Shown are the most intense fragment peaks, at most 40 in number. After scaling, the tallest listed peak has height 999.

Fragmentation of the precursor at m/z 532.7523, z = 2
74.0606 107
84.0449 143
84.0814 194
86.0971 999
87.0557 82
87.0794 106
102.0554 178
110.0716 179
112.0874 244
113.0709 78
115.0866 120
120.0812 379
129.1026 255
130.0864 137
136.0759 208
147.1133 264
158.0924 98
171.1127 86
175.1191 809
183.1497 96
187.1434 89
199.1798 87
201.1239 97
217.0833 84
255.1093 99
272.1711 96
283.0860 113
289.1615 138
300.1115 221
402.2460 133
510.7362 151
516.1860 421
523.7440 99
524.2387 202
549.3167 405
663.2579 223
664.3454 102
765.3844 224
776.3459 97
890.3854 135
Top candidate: C(pyrocam)RTDFLNR
Conf.: more likely than not, 75%
Fragment ions: {"y1": 175.1191, "y2": 289.1615, "y3": 402.2460, "y4": 549.3167, "y5": 664.3454, "y6": 765.3844, "b2": 300.1115, "b4": 516.1860, "b5": 663.2579, "b6": 776.3459, "b7": 890.3854, "y1-NH3": 158.0924, "b2-NH3": 283.0860, "precursor-H2O++": 523.7440, "precursor-NH3++": 524.2387, "int(TD)": 217.0833, "imm(T)": 74.0606, "imm(L/I)": 86.0971, "imm(N)": 87.0557, "imm(R-NH3)": 112.0874, "imm(F)": 120.0812}

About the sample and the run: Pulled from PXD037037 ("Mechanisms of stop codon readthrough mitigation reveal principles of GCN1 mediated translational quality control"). Organisms in this study: Caenorhabditis elegans and Homo sapiens. Proteins were subjected to digestion with trypsin. The peptide ions were fragmented by HCD; the mass spectrometer was Q Exactive HF.